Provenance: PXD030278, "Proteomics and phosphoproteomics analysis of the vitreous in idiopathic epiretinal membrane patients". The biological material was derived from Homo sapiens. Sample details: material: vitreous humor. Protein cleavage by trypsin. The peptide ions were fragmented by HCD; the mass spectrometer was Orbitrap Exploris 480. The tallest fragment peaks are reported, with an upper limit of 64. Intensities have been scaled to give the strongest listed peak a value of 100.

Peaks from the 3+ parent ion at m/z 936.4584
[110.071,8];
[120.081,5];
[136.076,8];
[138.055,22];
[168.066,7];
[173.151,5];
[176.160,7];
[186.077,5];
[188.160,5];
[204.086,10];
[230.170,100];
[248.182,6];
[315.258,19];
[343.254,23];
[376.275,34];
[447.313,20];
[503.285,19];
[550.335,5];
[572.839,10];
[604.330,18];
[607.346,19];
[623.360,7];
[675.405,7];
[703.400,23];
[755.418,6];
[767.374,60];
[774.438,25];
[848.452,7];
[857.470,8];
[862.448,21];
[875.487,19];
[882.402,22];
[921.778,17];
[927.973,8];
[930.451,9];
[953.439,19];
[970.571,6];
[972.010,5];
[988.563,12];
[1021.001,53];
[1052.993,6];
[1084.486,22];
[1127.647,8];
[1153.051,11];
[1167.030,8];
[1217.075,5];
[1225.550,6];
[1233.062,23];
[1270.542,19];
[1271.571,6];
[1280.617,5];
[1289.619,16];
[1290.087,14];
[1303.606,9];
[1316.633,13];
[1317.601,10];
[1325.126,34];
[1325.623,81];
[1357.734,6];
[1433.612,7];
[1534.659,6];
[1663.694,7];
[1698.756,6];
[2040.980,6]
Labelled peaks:
376.275: y1
447.313: y2
607.346: y3
767.374: y4
882.402: y5
953.439: y6
1084.486: y7
1270.542: y9
1433.612: y10
1534.659: y11
1663.694: y12
1052.993: y16²⁺
1153.051: y18²⁺
1233.062: y19²⁺
343.254: b1
503.285: b2
604.330: b3
703.400: b4
774.438: b5
875.487: b6
988.563: b7
572.839: b8²⁺
862.448: b13²⁺
927.973: b14²⁺
2040.980: b16
1021.001: b16²⁺
857.470: b6-H2O
970.571: b7-H2O
1127.647: b8-NH3
1357.734: b10-NH3
315.258: a1
675.405: a4
930.451: p-H2O³⁺
136.076: Y immonium
230.170: tag ion
ID: [TMT6plex]-LC[Carbamidomethyl]TVATLRETYGEMADC[Carbamidomethyl]C[Carbamidomethyl]AK[TMT6plex] (0.99)
PTMs: a TMT 6/10/11-plex tag on the N-terminus, carbamidomethylation on C2, carbamidomethylation on C17, carbamidomethylation on C18 and a TMT 6/10/11-plex tag on K20
Formula: C111[13C]8H197N29[15N]2O38S4
Calculated monoisotopic mass: 2806.3528 Da
Intensity explained: 67%
Backbone bonds with an ion: 18 of 19